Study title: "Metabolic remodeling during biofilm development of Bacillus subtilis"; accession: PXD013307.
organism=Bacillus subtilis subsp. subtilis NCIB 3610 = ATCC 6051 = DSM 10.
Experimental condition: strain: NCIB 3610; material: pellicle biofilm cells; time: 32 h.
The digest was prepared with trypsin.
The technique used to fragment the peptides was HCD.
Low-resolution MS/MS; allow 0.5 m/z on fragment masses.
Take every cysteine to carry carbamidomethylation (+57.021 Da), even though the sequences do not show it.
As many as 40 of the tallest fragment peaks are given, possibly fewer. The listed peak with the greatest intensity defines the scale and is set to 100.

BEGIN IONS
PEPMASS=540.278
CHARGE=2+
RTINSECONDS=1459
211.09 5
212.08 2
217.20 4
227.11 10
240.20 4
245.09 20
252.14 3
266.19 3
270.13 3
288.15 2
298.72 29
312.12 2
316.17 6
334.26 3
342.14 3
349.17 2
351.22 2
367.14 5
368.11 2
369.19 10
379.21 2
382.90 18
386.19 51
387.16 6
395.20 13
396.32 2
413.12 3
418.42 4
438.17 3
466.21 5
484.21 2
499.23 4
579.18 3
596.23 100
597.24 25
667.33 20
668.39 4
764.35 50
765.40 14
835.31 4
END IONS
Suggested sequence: EDAPAPIPNR (almost certain, 99%)
Formula: C46H74N14O16
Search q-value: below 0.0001
Protein match: Membrane protein YqfB (yqfB, P54467)
Residues: 54-63
Species: Bacillus subtilis
Labelled peaks: b2-H2O (227.11); b2 (245.09); a3 (288.15); y5(2+) (298.72); b3 (316.17); y6(2+) (334.26); y3-NH3 (369.19); y7(2+) (382.90); y3 (386.19); y3+i (387.16); b4-H2O (395.20); b4-H2O+i (396.32); b4 (413.12); b5-H2O (466.21); b5 (484.21); y4 (499.23); y5-NH3 (579.18); y5 (596.23); y5+i (597.24); y6 (667.33); y6+i (668.39); y7 (764.35); y7+i (765.40)